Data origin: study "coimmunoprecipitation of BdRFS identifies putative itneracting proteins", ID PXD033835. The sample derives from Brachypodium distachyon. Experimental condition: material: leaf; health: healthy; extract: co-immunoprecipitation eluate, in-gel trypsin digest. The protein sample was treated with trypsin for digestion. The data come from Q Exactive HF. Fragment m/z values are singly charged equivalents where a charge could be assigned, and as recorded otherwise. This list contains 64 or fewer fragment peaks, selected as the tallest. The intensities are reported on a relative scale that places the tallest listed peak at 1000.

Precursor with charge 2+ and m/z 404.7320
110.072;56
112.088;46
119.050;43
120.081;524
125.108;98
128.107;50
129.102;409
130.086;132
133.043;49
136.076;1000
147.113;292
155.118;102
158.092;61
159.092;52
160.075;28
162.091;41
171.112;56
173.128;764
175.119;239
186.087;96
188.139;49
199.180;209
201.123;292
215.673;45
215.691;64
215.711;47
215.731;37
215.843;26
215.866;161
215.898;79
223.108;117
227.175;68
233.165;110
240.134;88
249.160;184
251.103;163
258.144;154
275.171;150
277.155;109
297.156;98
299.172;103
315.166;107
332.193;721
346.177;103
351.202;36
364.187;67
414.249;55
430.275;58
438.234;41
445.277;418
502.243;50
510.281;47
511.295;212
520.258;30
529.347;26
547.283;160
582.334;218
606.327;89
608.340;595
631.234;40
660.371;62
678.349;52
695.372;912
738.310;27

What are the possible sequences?
#1 LSYLGQK - 0.99

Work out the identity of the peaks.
{"129.102": "y1-18", "130.086": "y1-17", "136.076": "immonium Y", "147.113": "y1", "158.092": "internal GQ-28", "171.112": "internal LG", "173.128": "a2", "186.087": "internal GQ", "201.123": "b2", "223.108": "internal SY-28", "249.160": "internal YL-28", "251.103": "internal SY", "258.144": "y2-17", "275.171": "y2", "277.155": "internal YL", "299.172": "internal LGQ", "315.166": "y3-17", "332.193": "y3", "346.177": "b3-18", "364.187": "b3", "445.277": "y4", "608.340": "y5", "678.349": "y6-17", "695.372": "y6"}

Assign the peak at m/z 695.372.
The ion y6 gives the peak at m/z 695.372; it corresponds to the last 6 residues (SYLGQK), charge 1+.

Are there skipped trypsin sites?
It has none.